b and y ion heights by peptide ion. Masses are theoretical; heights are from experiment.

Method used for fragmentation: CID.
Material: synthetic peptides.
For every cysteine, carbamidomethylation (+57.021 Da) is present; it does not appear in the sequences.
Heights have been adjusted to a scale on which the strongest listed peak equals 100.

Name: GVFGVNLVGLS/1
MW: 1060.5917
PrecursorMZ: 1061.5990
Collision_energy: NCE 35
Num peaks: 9
460.255 1 b5
574.298 2 b6
602.351 4 y6
687.382 11 b7
758.441 7 y8
786.451 33 b8
843.472 12 b9
905.509 10 y9
956.556 100 b10

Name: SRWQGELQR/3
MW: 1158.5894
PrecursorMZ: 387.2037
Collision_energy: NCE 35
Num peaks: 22
175.119 13 y1
208.634 16 y3 2+
215.614 2 b3 2+
244.140 13 b2
273.156 4 y4 2+
279.643 29 b4 2+
301.666 12 y5 2+
303.178 40 y2
308.154 20 b5 2+
365.696 67 y6 2+
372.675 69 b6 2+
416.262 100 y3
429.217 34 b7 2+
430.220 7 b3
458.735 28 y7 2+
493.246 5 b8 2+
536.786 4 y8 2+
545.304 17 y4
558.278 16 b4
602.326 35 y5
615.300 5 b5
744.342 6 b6

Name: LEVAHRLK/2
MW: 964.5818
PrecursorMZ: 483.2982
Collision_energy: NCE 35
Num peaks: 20
147.113 5 y1
243.134 56 b2
260.197 8 y2
275.653 3 b5 2+
277.182 13 y4 2+
312.701 11 y5 2+
342.202 13 b3
353.703 14 b6 2+
362.235 100 y6 2+
410.245 13 b7 2+
413.239 4 b4
416.298 19 y3
426.756 28 y7 2+
550.298 7 b5
553.357 48 y4
624.394 56 y5
706.399 20 b6
723.462 47 y6
819.484 14 b7
852.505 2 y7

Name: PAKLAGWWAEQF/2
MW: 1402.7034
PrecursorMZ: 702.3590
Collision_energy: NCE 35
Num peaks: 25
294.145 13 y2
297.192 10 b3
410.276 10 b4
423.187 4 y3
455.750 1 b8 2+
481.313 16 b5
491.269 5 b9 2+
494.225 9 y4
538.335 12 b6
555.790 10 b10 2+
618.314 9 y10 2+
619.819 59 b11 2+
653.833 7 y11 2+
680.304 100 y5
724.414 73 b7
866.383 13 y6
910.493 41 b8
923.405 15 y7
981.531 26 b9
994.442 10 y8
1107.526 10 y9
1110.573 49 b10
1235.621 8 y10
1238.632 2 b11
1306.658 2 y11

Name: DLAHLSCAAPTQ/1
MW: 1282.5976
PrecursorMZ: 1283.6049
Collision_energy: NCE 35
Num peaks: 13
437.214 3 b4
550.298 9 b5
637.330 6 b6
734.314 2 y7
797.361 6 b7
847.398 2 y8
868.398 28 b8
939.435 100 b9
984.457 7 y9
1036.488 2 b10
1055.494 3 y10
1137.536 10 b11
1168.578 5 y11

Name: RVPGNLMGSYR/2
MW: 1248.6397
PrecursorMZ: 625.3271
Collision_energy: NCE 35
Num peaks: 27
256.177 13 b2
262.651 2 b5 2+
307.142 2 y5 2+
338.182 4 y2
353.230 2 b3
384.713 1 b7 2+
410.251 3 b4
413.224 3 b8 2+
420.705 2 y7 2+
425.214 4 y3
456.740 1 b9 2+
482.236 9 y4
497.742 18 y9 2+
524.294 20 b5
538.271 3 b10 2+
547.277 7 y10 2+
613.276 12 y5
637.378 11 b6
726.360 7 y6
768.419 27 b7
825.440 11 b8
840.403 3 y7
897.425 6 y8
912.472 20 b9
994.477 100 y9
1075.535 31 b10
1093.546 41 y10

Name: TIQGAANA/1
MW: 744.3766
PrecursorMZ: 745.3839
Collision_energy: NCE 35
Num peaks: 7
343.198 3 b3
403.194 10 y5
471.256 29 b5
531.252 100 y6
542.293 71 b6
644.336 11 y7
656.336 76 b7

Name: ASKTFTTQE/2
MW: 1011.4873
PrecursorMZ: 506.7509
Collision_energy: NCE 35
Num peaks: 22
148.060 9 y1
159.076 6 b2
194.613 2 b4 2+
268.147 2 b5 2+
276.119 27 y2
287.171 26 b3
318.671 2 b6 2+
369.195 7 b7 2+
377.167 53 y3
388.219 32 b4
427.716 23 y7 2+
433.224 55 b8 2+
471.232 22 y8 2+
478.214 100 y4
535.287 74 b5
625.283 33 y5
636.335 93 b6
726.330 65 y6
737.383 54 b7
854.425 39 y7
865.441 92 b8
941.457 4 y8